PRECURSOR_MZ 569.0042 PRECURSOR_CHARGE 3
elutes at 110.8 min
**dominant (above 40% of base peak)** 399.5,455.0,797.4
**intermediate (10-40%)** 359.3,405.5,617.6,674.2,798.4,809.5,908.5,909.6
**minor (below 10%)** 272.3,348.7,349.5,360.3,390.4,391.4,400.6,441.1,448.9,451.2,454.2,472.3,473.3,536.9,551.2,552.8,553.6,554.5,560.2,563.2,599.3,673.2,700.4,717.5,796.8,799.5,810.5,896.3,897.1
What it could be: {"(tmtpro)-FFPLVPDLLSPR": 0.99}
Modifications: a TMTpro tag on the N-terminus
Molecular formula: C77[13C]7H130N16[15N]2O19
Theoretical neutral mass: 1703.9935 Da
Intensity explained: 92%
Bonds covered: 8 of 11
Protein match: Methyltransferase HEMK2 (HEMK2, Q9Y5N5)
Organism: Homo sapiens
Observed mass: 1703.991 Da
Matched peaks:
* 272.3 = y2+
* 348.7 = b3++
* 359.3 = y3+
* 360.3 = y3+ isotope
* 399.5 = y7++
* 405.5 = b4++
* 448.9 = y8++
* 455.0 = b5++
* 472.3 = y4+
* 473.3 = y4+ isotope
* 599.3 = b2+
* 617.6 = b8++
* 674.2 = b9++
* 700.4 = y6+
* 717.5 = b10++
* 797.4 = y7+
* 798.4 = y7+ isotope
* 809.5 = b4+
* 810.5 = b4+ isotope
* 908.5 = b5+
* 909.6 = b5+ isotope

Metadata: Sampled organism(s): Homo sapiens. enzyme=trypsin. Measured on Orbitrap Fusion Lumos (CID). The fragment scans are low resolution (about ±0.5 m/z).